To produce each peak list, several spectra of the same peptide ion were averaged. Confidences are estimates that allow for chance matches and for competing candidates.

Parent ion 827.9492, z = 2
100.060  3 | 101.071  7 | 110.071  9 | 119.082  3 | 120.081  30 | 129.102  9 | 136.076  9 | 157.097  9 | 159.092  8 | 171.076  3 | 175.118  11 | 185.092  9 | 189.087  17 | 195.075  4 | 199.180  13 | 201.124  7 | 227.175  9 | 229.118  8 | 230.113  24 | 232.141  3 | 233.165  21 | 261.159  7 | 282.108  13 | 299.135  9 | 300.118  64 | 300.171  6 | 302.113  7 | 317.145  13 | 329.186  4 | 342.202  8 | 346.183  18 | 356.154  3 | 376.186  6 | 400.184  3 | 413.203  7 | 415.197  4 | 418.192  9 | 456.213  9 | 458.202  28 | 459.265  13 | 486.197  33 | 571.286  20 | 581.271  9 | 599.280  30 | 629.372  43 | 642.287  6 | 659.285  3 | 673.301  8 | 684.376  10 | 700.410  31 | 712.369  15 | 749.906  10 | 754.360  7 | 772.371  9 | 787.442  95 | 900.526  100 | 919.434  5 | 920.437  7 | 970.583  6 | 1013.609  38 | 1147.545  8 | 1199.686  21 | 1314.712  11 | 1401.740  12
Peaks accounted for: 175.12: y1 +R, 232.14: y2 +G, 346.18: y3 +N, 459.27: y4 +I, 629.37: y6 +GL, 700.41: y7 +A, 787.44: y8 +S, 900.53: y9 +L, 1013.61: y10 +L, 1199.69: y11 +W, 1314.71: y12 +D, 1401.74: y13 +S, 749.91: y14(2+) +P, 157.10: b1 +[Carbamyl]-L, 456.21: b4 +PSD, 642.29: b5 +W, 129.10: a1, 185.09: int PS, 199.18: int LL-28, 201.12: int LS, 227.18: int LL, 282.11: int PSD-18, 300.12: int PSD, 300.17: int WL, 302.11: int DW, 329.19: int LSAG, 415.20: int DWL, 486.20: int PSDW, 599.28: int PSDWL, 712.37: int PSDWLL, 159.09: imm(W)
Candidate: [Carbamyl]-LPSDWLLSAGLINGR
Est. probability: 99%
Modifications: carbamylation on the N-terminus
Elemental formula: C74H119N21O22
Calculated monoisotopic mass: 1653.8839 Da
Taxon: Escherichia coli

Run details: In terms of species, the sample is from Escherichia coli. Fragmentation = HCD.